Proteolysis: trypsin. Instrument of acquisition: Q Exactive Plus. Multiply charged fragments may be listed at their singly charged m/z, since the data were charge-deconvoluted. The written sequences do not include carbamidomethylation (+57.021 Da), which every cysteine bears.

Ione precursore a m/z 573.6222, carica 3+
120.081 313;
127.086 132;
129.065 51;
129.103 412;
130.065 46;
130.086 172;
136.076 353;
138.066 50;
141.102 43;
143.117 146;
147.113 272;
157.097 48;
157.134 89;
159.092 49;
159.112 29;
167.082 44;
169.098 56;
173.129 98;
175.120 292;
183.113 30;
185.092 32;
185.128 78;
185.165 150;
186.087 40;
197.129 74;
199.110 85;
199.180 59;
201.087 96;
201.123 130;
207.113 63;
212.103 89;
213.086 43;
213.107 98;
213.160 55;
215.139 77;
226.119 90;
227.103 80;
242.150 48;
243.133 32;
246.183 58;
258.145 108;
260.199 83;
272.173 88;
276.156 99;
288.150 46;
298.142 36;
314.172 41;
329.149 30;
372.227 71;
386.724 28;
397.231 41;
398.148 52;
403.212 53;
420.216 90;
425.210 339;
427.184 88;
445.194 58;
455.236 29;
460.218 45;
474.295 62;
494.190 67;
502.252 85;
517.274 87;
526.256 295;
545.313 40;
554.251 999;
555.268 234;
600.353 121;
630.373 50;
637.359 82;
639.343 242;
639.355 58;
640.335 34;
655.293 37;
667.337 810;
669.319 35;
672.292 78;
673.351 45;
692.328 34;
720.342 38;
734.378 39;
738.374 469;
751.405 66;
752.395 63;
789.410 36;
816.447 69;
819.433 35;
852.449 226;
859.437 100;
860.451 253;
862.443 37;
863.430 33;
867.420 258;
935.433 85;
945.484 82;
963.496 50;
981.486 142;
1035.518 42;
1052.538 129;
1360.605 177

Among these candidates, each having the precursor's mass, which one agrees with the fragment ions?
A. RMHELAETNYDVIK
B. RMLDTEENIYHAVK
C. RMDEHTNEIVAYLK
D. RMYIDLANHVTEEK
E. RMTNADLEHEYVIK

Option A: RMHELAETNYDVIK. Tally of matched b and y ions: 16 for A, 5 for B, 3 for C, 4 for D and 4 for E.

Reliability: very strong
Identified fragments: {"y(1)": 147.113, "y(2)": 260.199, "y(4)": 474.295, "y(5)": 637.359, "y(6)": 751.405, "y(7)": 852.449, "y(8)": 981.486, "y(9)": 1052.538, "b(2)": 288.150, "b(3)": 425.210, "b(3)++": 213.107, "b(4)": 554.251, "b(5)": 667.337, "b(6)": 738.374, "b(7)": 867.420, "b(11)": 1360.605, "y(1)-H2O": 129.103, "y(1)-NH3": 130.086, "y(6)-NH3": 734.378, "b(11)-NH3++": 672.292, "a(4)": 526.256, "a(5)": 639.343, "internal LA-CO": 157.134, "internal LA": 185.128, "internal VI-CO": 185.165, "internal AE": 201.087, "internal VI": 213.160, "internal EL-CO": 215.139, "internal EL": 243.133, "internal ELA": 314.172, "internal TNYD": 494.190, "immonium Y": 136.076}